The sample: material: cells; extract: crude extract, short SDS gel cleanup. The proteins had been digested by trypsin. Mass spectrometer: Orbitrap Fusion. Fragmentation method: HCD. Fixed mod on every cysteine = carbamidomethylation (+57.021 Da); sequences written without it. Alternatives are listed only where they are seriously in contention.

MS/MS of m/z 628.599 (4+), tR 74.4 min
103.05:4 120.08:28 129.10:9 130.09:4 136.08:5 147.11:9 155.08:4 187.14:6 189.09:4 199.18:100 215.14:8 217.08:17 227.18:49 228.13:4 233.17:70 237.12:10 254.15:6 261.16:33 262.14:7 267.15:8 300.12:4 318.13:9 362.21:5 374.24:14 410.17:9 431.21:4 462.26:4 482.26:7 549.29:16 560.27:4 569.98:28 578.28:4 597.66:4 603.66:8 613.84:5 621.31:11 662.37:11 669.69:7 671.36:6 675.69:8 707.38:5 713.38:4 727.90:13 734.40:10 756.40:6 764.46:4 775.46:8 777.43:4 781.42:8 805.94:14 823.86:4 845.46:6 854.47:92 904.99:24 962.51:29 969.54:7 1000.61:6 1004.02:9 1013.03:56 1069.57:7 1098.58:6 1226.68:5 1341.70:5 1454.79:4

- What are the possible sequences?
  - IIFLTDTPGVLDKEGHLISSLDK (confidence 99%)

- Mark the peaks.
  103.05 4 unknown
120.08 28 Imm-F
129.10 9 y1-18
130.09 4 y1-17
136.08 5 unknown
147.11 9 y1
155.08 4 int. PG
187.14 6 int. LT-28
189.09 4 int. TD-28
199.18 100 a2
215.14 8 int. LT
217.08 17 int. TD
227.18 49 b2
228.13 4 unknown
233.17 70 int. IF-28
237.12 10 unknown
254.15 6 int. PGV
261.16 33 int. IF
262.14 7 y2
267.15 8 unknown
300.12 4 int. TDT-18
318.13 9 int. TDT
362.21 5 int. FLT
374.24 14 b3
410.17 9 unknown
431.21 4 int. LTDT
462.26 4 y4
482.26 7 int. PGVLD
549.29 16 y5
560.27 4 unknown
569.98 28 y16^3+
578.28 4 unknown
597.66 4 unknown
603.66 8 y17^3+
613.84 5 y11^2+
621.31 11 unknown
662.37 11 y6
669.69 7 unknown
671.36 6 y12^2+
675.69 8 y19^3+
707.38 5 unknown
713.38 4 y20^3+
727.90 13 y13^2+
734.40 10 unknown
756.40 6 unknown
764.46 4 unknown
775.46 8 y7
777.43 4 y14^2+
781.42 8 unknown
805.94 14 y15^2+
823.86 4 unknown
845.46 6 y16-18^2+
854.47 92 y16^2+
904.99 24 y17^2+
962.51 29 y18^2+
969.54 7 y9
1000.61 6 unknown
1004.02 9 y19-18^2+
1013.03 56 y19^2+
1069.57 7 y20^2+
1098.58 6 y10
1226.68 5 y11
1341.70 5 y12
1454.79 4 y13

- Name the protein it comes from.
  Acetylglutamate kinase (argB, A0AA86ANW1, Sulfurospirillum multivorans), residues 200 to 222.